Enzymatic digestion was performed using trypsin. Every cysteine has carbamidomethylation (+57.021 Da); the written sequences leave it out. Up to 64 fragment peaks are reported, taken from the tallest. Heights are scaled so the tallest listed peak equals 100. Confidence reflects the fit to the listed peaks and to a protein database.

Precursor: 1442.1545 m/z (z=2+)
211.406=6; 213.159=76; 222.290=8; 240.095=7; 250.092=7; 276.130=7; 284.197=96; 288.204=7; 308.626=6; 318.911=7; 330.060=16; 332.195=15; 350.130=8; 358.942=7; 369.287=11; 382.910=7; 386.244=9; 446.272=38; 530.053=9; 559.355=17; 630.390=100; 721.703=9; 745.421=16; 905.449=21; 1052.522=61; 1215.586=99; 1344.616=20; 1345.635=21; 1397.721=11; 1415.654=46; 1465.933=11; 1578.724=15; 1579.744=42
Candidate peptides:
1. LVALFGCGDQEDYAEYFCDALGTIR [99%]
Mods: only the fixed ones
Elemental formula: C127H187N31O42S2
Calculated monoisotopic mass: 2882.2891 Da
Precursor error: +1.8 ppm
Explained intensity: 75%
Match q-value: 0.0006
Neutral mass: 2882.294 Da
Order not fixed by the main ion series: L1-V2, L4-D12, G22-T23, I24-R25
Peak annotations:
  288.204 y2
  446.272 y4
  559.355 y5
  630.390 y6
  745.421 y7
  905.449 y8
  1052.522 y9
  1215.586 y10
  1344.616 y11
  1415.654 y12
  1578.724 y13
  213.159 b2
  284.197 b3
  332.195 int(ALF)